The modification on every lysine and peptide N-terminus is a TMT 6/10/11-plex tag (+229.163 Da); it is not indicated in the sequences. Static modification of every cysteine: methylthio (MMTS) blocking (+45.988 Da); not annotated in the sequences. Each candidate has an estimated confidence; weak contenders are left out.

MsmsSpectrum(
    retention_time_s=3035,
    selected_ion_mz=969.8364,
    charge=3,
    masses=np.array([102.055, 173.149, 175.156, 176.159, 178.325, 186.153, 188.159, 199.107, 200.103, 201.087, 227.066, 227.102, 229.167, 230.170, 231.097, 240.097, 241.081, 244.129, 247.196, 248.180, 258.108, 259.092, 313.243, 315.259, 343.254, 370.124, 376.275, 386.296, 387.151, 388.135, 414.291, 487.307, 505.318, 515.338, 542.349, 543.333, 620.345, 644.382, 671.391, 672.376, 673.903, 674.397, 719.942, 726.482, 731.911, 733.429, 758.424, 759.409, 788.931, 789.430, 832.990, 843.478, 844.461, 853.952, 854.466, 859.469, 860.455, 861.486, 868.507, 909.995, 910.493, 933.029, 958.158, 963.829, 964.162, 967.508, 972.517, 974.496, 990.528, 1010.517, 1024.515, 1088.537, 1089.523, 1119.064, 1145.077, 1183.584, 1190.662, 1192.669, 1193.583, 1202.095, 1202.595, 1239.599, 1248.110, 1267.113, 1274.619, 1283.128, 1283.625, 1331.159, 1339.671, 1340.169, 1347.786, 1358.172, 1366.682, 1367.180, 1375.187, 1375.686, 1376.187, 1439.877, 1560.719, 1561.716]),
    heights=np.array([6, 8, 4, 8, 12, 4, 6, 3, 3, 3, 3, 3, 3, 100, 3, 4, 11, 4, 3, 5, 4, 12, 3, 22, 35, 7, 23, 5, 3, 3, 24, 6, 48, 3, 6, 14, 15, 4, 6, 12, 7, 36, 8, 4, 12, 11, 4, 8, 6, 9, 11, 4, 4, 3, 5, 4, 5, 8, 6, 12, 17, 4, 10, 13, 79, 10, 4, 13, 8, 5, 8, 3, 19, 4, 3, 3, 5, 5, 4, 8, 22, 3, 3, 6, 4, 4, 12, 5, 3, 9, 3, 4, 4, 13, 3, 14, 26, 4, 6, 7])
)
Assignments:
  102.055 imm(E)
  230.170 whole tag
  315.259 a1
  343.254 b1
  376.275 y1
  386.296 a2
  414.291 b2
  487.307 y2-H2O
  505.318 y2
  542.349 b3
  620.345 y3
  671.391 b4
  673.903 y7 2+
  733.429 y4
  758.424 b5
  843.478 y5-H2O
  859.469 b6
  861.486 y5
  963.829 p-H2O 3+
  964.162 p-NH3 3+
  972.517 y6-NH3
  1183.584 y16 2+
  1193.583 b17-NH3 2+
  1202.095 b17 2+
  1202.595 b9-H2O
  1274.619 y18-NH3 2+
  1283.128 y18 2+
  1283.625 y18 2+ isotope
Likeliest peptide: LAQESTM(ox)DVEN(-nh3)DKQQLDEK - uncertain, 50% or LAQESTM(ox)DVENDKQ(-nh3)QLDEK - outside chance, 5%
Positional isomers that this scan does not fully resolve.
Measured neutral mass: 2906.487 Da

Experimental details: The biological source of the sample is Mus musculus. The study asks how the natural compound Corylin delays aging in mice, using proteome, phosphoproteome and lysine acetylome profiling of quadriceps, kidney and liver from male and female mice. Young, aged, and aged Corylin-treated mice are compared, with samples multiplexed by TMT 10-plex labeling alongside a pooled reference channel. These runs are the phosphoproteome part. The sample: strain: C57BL/6J; material: quadriceps muscle; extract: TiO2 phosphopeptide enrichment (acetyl-lysine flow-through); sex: female; mixed groups: young, aged, aged + Corylin, pooled reference. Protein digestion was performed with trypsin. MS instrument: Orbitrap Fusion Lumos.